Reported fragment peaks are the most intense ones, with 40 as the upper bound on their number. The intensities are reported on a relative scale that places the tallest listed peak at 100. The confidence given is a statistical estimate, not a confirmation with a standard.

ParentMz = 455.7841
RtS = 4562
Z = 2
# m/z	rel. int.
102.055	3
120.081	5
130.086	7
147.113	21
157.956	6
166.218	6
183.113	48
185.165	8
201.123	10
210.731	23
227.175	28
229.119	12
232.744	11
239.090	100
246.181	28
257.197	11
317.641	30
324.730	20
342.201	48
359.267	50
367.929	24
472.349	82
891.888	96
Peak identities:
130.086,y1-NH3
147.113,y1
183.113,a2
246.181,y2
342.201,int(DLL)
359.267,y3
472.349,y4
Interpretation: [Gln->pyro-Glu]-QVDLLLVK (confidence 0.99)
Theoretical neutral mass: 909.5535 Da
Precursor error: +0.1 ppm
Explained intensity: 42%
Cleavages seen: 4 of 7
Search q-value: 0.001
Residues whose order the peaks leave open: Q1-L4

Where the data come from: Origin (species): Chlamydomonas reinhardtii. Protease for the digest: trypsin. For these measurements the instrument was Q Exactive HF.